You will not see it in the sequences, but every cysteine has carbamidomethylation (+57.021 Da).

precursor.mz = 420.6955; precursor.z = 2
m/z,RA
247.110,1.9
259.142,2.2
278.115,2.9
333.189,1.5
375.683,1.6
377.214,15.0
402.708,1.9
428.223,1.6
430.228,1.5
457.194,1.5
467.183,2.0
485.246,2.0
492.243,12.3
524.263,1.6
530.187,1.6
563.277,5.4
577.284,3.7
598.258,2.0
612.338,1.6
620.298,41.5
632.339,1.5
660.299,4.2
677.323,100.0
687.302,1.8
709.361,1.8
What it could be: {"YGGADTTR": "99%"}
Formula: C34H53N11O14
Intensity explained: 86%
Bonds covered: 5 of 7
Marked peaks: 259.142 = y(2)-NH3, 278.115 = b(3), 377.214 = y(3), 492.243 = y(4), 563.277 = y(5), 620.298 = y(6), 660.299 = y(7)-NH3, 677.323 = y(7)

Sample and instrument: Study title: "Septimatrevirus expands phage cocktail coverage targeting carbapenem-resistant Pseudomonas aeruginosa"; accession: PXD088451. Septimatrevirus and Pbunavirus phages were isolated and characterized for host range against carbapenem-resistant Pseudomonas aeruginosa, cytotoxicity and cocktail stability. Proteomics was used to characterize a purified phage preparation (virion proteins); a single run is deposited. Digestion: trypsin. Instrument of acquisition: timsTOF HT.